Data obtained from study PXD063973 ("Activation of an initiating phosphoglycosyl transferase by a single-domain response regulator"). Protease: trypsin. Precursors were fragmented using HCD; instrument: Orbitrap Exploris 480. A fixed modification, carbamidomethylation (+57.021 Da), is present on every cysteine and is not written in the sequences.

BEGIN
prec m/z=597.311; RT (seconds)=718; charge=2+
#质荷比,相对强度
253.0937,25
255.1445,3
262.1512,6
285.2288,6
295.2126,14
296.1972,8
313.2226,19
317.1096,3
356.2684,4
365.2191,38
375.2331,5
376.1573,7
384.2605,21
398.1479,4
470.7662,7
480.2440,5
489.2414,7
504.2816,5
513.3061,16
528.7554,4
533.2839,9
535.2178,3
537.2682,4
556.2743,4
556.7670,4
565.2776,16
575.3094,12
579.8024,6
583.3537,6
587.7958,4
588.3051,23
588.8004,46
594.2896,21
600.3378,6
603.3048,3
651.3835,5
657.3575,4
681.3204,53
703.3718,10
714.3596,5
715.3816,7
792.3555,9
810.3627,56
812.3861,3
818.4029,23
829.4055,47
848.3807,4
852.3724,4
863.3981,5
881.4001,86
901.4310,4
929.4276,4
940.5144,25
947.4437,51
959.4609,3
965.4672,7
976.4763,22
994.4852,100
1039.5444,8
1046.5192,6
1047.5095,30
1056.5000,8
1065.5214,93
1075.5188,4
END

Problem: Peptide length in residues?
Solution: 12 residues long.

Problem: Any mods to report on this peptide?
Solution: No modification to report.

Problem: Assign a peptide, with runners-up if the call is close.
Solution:
  KALAESGGDFAK	99%

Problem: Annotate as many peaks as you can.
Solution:
y3: 365.2191
y4: 480.2440
y5: 537.2682
y6: 594.2896
y7: 681.3204
y8: 810.3627
y9: 881.4001
y10: 994.4852
y11: 1065.5214
b3: 313.2226
b4: 384.2605
b5: 513.3061
b6: 600.3378
b7: 657.3575
b9: 829.4055
b10: 976.4763
b11: 1047.5095
y8-H2O: 792.3555
y9-H2O: 863.3981
b3-H2O: 295.2126
b3-NH3: 296.1972
b9-NH3: 812.3861
a3: 285.2288
a4: 356.2684
precursor-H2O++: 588.3051
precursor-NH3++: 588.8004
SGGD internal: 317.1096
Likely co-fragmented peptide: M[Oxidation]VEDQAELSR (2+), giving y2 262.1512, y3 375.2331, y4 504.2816, y6 703.3718, y7 818.4029, y8 947.4437, y9 1046.5192